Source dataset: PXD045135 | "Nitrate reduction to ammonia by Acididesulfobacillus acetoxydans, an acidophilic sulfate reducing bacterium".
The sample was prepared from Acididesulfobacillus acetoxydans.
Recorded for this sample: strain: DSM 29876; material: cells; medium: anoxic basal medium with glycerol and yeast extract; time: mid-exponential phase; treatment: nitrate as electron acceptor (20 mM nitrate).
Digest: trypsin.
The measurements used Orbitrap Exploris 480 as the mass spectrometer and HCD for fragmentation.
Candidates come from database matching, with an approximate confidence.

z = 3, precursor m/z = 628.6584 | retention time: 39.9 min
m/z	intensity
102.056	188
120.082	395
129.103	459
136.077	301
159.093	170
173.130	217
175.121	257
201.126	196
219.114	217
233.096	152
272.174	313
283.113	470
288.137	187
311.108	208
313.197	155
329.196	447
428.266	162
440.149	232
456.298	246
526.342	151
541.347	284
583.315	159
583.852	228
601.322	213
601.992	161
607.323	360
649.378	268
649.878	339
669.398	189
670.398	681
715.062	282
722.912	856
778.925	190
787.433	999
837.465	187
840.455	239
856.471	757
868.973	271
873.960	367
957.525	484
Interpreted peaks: 175.121 is y1 +R, 272.174 is y2 +P, 456.298 is y4 +AL, 669.398 is y6 +NV, 526.342 is y9²⁺ +RLL, 583.852 is y10²⁺ +D, 649.378 is y11²⁺ +M, 722.912 is y12²⁺ +F, 787.433 is y13²⁺ +E, 868.973 is y14²⁺ +Y, 311.108 is b2 +M(ox)Y, 440.149 is b3 +E, 778.925 is y13-NH3²⁺, 283.113 is a2, 607.323 is precursor-CH4SO³⁺, 102.056 is immonium E, 120.082 is immonium F, 136.077 is immonium Y, 649.878 is y11²⁺+i
Assignment: M(ox)YEFMDRLLNVALPR (very high, 99%)
Formula: C84H134N22O23S2
Calculated mass: 1882.9434 Da
Share of listed intensity explained: 51%
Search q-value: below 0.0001
Source protein: Large ribosomal subunit protein uL5 (rplE, A0A8S0VVW0)
Protein positions: 96-110
Taxon: Acididesulfobacillus acetoxydans
Residues whose order the peaks leave open: R7-L9, N10-V11, A12-L13
Likely also present: LSVTWELVPGR, 2+, precursor 628.86. Ions: 201.126 is b2, 329.196 is y3, 428.266 is y4, 541.347 is y5, 856.471 is y7, 957.525 is y8